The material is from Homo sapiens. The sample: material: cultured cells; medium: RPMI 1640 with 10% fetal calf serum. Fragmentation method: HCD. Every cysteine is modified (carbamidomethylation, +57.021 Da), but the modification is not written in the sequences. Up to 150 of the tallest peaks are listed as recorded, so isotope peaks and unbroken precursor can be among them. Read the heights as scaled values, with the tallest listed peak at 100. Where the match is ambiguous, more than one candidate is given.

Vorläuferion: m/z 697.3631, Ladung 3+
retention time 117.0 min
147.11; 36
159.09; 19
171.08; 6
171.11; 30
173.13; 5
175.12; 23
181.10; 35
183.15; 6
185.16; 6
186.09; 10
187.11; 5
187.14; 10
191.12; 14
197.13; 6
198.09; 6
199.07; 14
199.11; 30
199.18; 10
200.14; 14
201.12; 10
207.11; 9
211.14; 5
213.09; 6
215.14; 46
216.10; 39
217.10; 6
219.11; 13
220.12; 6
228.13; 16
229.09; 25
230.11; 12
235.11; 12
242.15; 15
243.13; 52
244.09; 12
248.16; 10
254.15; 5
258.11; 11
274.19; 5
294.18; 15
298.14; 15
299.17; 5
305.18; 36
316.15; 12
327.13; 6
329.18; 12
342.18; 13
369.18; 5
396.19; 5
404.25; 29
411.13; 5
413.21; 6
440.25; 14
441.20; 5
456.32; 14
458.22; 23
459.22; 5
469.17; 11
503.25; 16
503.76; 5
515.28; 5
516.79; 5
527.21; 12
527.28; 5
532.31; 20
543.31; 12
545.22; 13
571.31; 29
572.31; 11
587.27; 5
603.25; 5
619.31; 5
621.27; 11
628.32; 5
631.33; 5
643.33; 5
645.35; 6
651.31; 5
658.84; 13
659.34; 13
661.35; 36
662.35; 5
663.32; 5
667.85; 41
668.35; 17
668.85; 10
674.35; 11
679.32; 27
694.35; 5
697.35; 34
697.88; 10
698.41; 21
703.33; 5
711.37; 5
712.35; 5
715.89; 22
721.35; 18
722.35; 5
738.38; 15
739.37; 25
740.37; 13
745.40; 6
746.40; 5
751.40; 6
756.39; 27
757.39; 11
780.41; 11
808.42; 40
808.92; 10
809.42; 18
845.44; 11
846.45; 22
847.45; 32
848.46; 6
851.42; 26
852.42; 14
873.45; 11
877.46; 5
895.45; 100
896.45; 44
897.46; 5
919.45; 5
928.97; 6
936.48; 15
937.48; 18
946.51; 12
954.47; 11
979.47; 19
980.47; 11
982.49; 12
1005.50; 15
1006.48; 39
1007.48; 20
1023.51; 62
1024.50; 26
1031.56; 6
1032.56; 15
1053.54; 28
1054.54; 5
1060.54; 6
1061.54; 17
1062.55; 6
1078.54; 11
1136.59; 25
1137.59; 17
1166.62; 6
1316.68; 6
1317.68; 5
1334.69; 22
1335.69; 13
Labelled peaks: 147.11: y1, 248.16: y2, 305.18: y3, 404.25: y4, 532.31: y5, 661.35: y6, 808.42: y7, 895.45: y8, 1023.51: y9, 1136.59: y10, 1334.69: y12, 667.85: y12²⁺, 243.13: b2, 458.22: b4, 571.31: b5, 628.32: b6, 756.39: b7, 954.47: b9, 515.28: y5-NH3, 1005.50: y9-H2O, 1006.48: y9-NH3, 503.25: y9-H2O²⁺, 1316.68: y12-H2O, 658.84: y12-H2O²⁺, 441.20: b4-NH3, 738.38: b7-H2O, 739.37: b7-NH3, 936.48: b9-H2O, 215.14: a2, 543.31: a5, 171.11: int LG, 181.10: int PT-H2O, 186.09: int GQ, 198.09: int TN-H2O, 199.11: int PT, 200.14: int NL-CO, 207.11: int SF-CO, 216.10: int TN, 228.13: int NL, 230.11: int EQ-CO, 235.11: int SF, 242.15: int IQ, 258.11: int EQ, 299.17: int LGQ, 329.18: int TNL, 413.21: int NLGQ, 440.25: int QPTI, 527.28: int PTIQS, 674.35: int PTIQSF, 217.10: int TN isotope, 459.22: b4 isotope, 503.76: y9-H2O²⁺ isotope, 572.31: b5 isotope, 659.34: y12-H2O²⁺ isotope, 668.35: y12²⁺ isotope, 668.85: y12²⁺ 2nd isotope, 740.37: b7-NH3 isotope, 757.39: b7 isotope, 809.42: y7 isotope, 896.45: y8 isotope, 897.46: y8 2nd isotope, 937.48: b9-H2O isotope, 1007.48: y9-NH3 isotope, 1137.59: y10 isotope, 1317.68: y12-H2O isotope, 1335.69: y12 isotope
Possible sequences:
  LETNLGQPTIQSFEQVGTK: firm, 99%
Elemental formula: C91H148N24O32; Calculated monoisotopic mass: 2089.0691 Da; Mass error: -0.8 ppm; Matched intensity: 60%; Bonds covered: 15 of 18; Protein: Tissue factor (F3, P13726); Protein's organism: Homo sapiens; Observed mass: 2089.067 Da